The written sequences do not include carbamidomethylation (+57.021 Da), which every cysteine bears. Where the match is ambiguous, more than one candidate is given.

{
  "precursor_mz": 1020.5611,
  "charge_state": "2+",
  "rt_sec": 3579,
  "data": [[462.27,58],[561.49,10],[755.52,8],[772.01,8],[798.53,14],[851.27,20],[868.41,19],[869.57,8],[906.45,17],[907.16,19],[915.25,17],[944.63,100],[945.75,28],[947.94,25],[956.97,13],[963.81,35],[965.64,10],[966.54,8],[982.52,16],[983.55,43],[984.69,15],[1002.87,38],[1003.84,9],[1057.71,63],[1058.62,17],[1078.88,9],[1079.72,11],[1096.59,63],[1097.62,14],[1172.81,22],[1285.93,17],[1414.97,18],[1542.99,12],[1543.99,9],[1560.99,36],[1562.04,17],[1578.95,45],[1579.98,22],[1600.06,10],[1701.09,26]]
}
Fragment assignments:
  462.27 y4
  561.49 y5
  944.63 y9
  1057.71 y10
  1172.81 y11
  1285.93 y12
  1414.97 y13
  1542.99 y14
  772.01 y14^2+
  1600.06 y15
  1701.09 y16
  915.25 y17^2+
  963.81 y18^2+
  755.52 b7
  868.41 b8
  983.55 b9
  1096.59 b10
  1578.95 b15
  965.64 b9-18
  1079.72 b10-17
  1560.99 b15-18
  851.27 y16^2+ or b8-17
  869.57 b8 13C
  945.75 y9 13C
  984.69 b9 13C
  1058.62 y10 13C
  1097.62 b10 13C
  1543.99 y14 13C
  1562.04 b15-18 13C
  1579.98 b15 13C
Best hit: NPQTGKEIDIPASKVPAFK (prob. 99%)
Mods: none
Precursor mass error: +1.2 ppm
Matched intensity: 82%
Bond coverage: 12 of 18
Protein's organism: Staphylococcus aureus
Observed mass: 2039.108 Da
Stretches of unproven order: P11-K14, P16-K19

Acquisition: Source organism: Staphylococcus aureus subsp. aureus str. Newman. Sample details: strain: Newman; material: cells; medium: chemically defined medium without methionine; treatment: methionine addition after methionine deprivation; dose: 10 mM methionine; time: 240 min after methionine addition; method: Orbitrap Elite, label-free. Digestion: trypsin. Fragmentation type: CID. Fragment masses are of low resolution, good to about 0.5 m/z.